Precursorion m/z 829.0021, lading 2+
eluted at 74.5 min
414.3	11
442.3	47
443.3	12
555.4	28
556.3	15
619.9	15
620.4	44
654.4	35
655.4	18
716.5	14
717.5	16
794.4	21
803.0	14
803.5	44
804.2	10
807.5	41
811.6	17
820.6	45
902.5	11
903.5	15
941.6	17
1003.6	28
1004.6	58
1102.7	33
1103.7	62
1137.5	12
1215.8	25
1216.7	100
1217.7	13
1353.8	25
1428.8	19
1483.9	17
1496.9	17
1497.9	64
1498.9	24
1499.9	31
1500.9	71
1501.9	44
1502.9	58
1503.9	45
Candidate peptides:
- [TMTpro]-HLVTGETLTLLR (confidence 90%)
Modified residues: a TMTpro tag on the N-terminus | Molecular formula: C68[13C]7H130N18[15N]2O21 | Monoisotopic mass: 1655.9895 Da | Precursor error: +0.1 ppm | Bond coverage: 5 of 11 | Protein match: Glucose-6-phosphate isomerase (pgi, A0A291Q622) | Protein positions: 58-69 | Measured neutral mass: 1655.990 Da | Stretches of unproven order: G5-E6, T7-R12
Identified fragments:
414.3	11 = a1
442.3	47 = b1
443.3	12 = b1 isotope
555.4	28 = b2
556.3	15 = unknown
619.9	15 = unknown
620.4	44 = unknown
654.4	35 = b3
655.4	18 = b3 isotope
716.5	14 = y6
717.5	16 = unknown
794.4	21 = b5-H2O
803.0	14 = unknown
803.5	44 = unknown
804.2	10 = unknown
807.5	41 = unknown
811.6	17 = unknown
820.6	45 = unknown
902.5	11 = y8
903.5	15 = unknown
941.6	17 = b6
1003.6	28 = y9
1004.6	58 = unknown
1102.7	33 = y10
1103.7	62 = unknown
1137.5	12 = unknown
1215.8	25 = y11
1216.7	100 = unknown
1217.7	13 = unknown
1353.8	25 = unknown
1428.8	19 = unknown
1483.9	17 = unknown
1496.9	17 = unknown
1497.9	64 = unknown
1498.9	24 = unknown
1499.9	31 = unknown
1500.9	71 = unknown
1501.9	44 = unknown
1502.9	58 = unknown
1503.9	45 = unknown

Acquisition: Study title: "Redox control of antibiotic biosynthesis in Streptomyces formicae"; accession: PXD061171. Taxon: Streptomyces formicae. Sample details: material: whole-cell biomass; medium: SFM agar; time: 5 days growth. Digested with trypsin. Acquisition: CID on Orbitrap Eclipse. Fragments were measured at unit resolution, so match them within 0.5 m/z.